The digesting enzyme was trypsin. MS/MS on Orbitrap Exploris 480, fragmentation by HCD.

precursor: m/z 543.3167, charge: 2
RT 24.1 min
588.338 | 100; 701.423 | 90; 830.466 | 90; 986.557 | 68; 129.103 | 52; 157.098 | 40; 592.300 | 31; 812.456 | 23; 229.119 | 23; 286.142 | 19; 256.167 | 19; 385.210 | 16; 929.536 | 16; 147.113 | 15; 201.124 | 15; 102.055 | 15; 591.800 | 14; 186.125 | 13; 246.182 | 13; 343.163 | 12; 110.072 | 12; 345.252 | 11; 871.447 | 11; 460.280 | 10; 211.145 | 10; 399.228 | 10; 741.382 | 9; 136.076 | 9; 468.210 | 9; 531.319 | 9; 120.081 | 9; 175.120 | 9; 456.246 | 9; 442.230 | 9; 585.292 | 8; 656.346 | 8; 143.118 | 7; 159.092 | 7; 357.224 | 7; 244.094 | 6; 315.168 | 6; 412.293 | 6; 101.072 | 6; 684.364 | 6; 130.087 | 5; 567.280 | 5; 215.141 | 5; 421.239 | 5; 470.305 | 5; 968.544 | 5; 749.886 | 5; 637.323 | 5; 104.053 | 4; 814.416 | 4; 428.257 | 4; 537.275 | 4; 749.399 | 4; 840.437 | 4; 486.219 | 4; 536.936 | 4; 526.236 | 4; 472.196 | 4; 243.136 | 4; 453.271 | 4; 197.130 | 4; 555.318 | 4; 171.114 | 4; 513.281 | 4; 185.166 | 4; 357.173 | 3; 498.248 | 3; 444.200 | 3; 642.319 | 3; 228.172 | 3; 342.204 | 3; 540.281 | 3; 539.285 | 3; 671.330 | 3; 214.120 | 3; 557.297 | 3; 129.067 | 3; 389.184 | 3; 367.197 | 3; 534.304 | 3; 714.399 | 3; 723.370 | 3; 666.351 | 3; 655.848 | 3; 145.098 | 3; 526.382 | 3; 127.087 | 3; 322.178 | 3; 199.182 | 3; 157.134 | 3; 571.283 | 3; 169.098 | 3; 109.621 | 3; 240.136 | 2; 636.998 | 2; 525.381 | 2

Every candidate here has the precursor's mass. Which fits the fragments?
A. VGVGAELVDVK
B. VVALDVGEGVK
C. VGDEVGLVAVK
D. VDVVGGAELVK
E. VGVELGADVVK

Result: E, VGVELGADVVK. How many b and y ions does each candidate match? 9 for A, 5 for B, 6 for C, 4 for D and 15 for E.

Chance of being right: 0.99
Peak identities:
101.07,internal GA-28
102.06,imm. E
129.07,internal GA
129.10,a2
130.09,y1-17
143.12,internal LG-28
147.11,y1
157.10,b2
171.11,internal LG
201.12,internal VE-28
215.14,internal EL-28
228.17,a3
229.12,internal VE
243.14,internal EL
244.09,internal GAD
246.18,y2
256.17,b3
286.14,internal GVE
342.20,internal VEL
343.16,internal GADV
345.25,y3
367.20,b4-18
385.21,b4
399.23,internal GVEL
460.28,y4
531.32,y5
555.32,b6
588.34,y6
701.42,y7
723.37,b8-18
741.38,b8
812.46,y8-18
830.47,y8
929.54,y9
968.54,y10-18
986.56,y10